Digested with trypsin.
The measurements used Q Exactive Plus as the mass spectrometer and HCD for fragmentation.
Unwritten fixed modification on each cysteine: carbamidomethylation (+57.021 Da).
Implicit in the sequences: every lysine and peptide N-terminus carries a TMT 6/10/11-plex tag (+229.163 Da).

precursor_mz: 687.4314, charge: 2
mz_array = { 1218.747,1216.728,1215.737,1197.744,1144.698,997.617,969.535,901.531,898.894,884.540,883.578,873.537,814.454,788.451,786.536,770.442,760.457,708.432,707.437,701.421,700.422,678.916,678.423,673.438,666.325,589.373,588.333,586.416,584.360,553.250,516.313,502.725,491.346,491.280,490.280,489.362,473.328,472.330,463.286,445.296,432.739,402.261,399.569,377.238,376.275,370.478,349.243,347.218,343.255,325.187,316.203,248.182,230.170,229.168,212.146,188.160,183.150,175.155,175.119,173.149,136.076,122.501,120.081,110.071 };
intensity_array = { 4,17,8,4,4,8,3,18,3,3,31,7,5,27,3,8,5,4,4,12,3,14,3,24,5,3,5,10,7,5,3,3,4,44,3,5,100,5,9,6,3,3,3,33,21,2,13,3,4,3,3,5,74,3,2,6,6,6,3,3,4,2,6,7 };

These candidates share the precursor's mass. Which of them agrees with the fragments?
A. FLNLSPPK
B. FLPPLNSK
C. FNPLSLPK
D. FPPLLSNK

Option C.

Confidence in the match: secure, 99%
Interpreted peaks: 120.081 = immonium F | 230.170 = intact tag | 325.187 = NPL internal | 349.243 = a1 | 376.275 = y1 | 377.238 = b1 | 463.286 = a2 | 473.328 = y2 | 491.280 = b2 | 586.416 = y3 | 588.333 = b3 | 673.438 = y4 | 678.423 = precursor-H2O^2 | 678.916 = precursor-NH3^2 | 701.421 = b4 | 760.457 = a5 | 770.442 = b5-H2O | 786.536 = y5 | 788.451 = b5 | 873.537 = a6 | 883.578 = y6 | 901.531 = b6 | 997.617 = y7